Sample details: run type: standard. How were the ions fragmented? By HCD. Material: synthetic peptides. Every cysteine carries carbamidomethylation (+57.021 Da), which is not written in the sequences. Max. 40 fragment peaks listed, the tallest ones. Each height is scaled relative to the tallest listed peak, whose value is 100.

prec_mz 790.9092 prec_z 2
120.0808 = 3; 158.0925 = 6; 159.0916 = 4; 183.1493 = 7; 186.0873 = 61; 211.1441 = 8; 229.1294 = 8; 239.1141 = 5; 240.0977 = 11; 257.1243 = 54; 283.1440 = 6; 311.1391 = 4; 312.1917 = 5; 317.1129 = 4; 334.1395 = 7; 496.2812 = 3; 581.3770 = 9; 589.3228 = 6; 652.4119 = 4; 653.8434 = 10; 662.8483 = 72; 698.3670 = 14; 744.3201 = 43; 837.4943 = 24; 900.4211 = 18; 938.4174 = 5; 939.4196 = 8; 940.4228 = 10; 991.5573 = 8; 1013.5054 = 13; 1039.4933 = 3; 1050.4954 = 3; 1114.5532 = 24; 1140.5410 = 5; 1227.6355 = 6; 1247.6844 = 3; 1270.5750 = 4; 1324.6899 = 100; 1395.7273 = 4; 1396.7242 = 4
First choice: NAAPLTIRPPTDWE (confidence 0.99)
Mass error: +2.8 ppm
Bonds covered: 8 of 13
Observed mass: 1579.804 Da
Fragment assignments: 158.0925 a2+; 159.0916 imm. W; 183.1493 internal-PL-CO; 186.0873 b2+; 211.1441 internal-PL; 229.1294 a3+; 239.1141 b3-H2O+; 240.0977 b3-NH3+; 257.1243 b3+; 312.1917 internal-PLT; 334.1395 y2+; 581.3770 internal-PLTIR; 653.8434 y11-H2O++; 662.8483 y11++; 698.3670 y12++; 744.3201 y6+; 837.4943 b8+; 900.4211 y7+; 1013.5054 y8+; 1114.5532 y9+; 1227.6355 y10+; 1247.6844 b12+; 1324.6899 y11+; 1395.7273 y12+; 1396.7242 y12+ isotope